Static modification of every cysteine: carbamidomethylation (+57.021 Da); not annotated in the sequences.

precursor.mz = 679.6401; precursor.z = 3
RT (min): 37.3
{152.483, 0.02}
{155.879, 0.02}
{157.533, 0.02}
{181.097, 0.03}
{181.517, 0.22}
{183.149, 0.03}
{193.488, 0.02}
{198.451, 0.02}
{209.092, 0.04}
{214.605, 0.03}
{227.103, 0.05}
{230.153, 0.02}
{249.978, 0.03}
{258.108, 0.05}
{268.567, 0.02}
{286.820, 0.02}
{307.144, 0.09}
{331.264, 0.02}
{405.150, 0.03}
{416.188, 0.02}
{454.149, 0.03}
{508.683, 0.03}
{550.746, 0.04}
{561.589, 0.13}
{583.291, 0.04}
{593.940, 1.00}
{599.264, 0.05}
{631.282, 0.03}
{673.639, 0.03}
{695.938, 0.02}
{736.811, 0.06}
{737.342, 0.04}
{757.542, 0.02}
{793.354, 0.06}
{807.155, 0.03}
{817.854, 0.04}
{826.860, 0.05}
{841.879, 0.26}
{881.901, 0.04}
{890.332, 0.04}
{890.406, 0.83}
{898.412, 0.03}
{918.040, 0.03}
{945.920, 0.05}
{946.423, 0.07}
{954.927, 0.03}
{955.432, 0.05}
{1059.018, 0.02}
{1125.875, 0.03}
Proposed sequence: GAEPPLNEEDRMDYLCK (prob. 99%)
Monoisotopic mass: 2035.8979 Da
Precursor error: +0.3 ppm
Explained intensity: 67%
Backbone bonds with an ion: 8 of 16
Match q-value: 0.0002
Measured neutral mass: 2035.898 Da
Residues the ladder does not order: G1-A2, N7-E9, D10-D13, Y14-L15, C16-K17
Interpreted peaks: y(2) +CK (307.144), y(4) +YL (583.291), y(8)(2+) (550.746), y(11)(2+) +NEE (736.811), y(12)(2+) +L (793.354), y(13)(2+) +P (841.879), y(14)(2+) +P (890.406), y(14)(3+) (593.940), y(15)(2+) +E (954.927), b(3) +GAE (258.108), y(14)-NH3(2+) (881.901), precursor-H2O(3+) (673.639), internal-EP-H2O (209.092), internal-EP (227.103), y(15)(2+) M+1 (955.432)

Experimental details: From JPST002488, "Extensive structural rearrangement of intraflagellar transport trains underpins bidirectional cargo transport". The sample comes from Chlamydomonas reinhardtii. Protease used: trypsin. Spectrometer: Orbitrap Eclipse.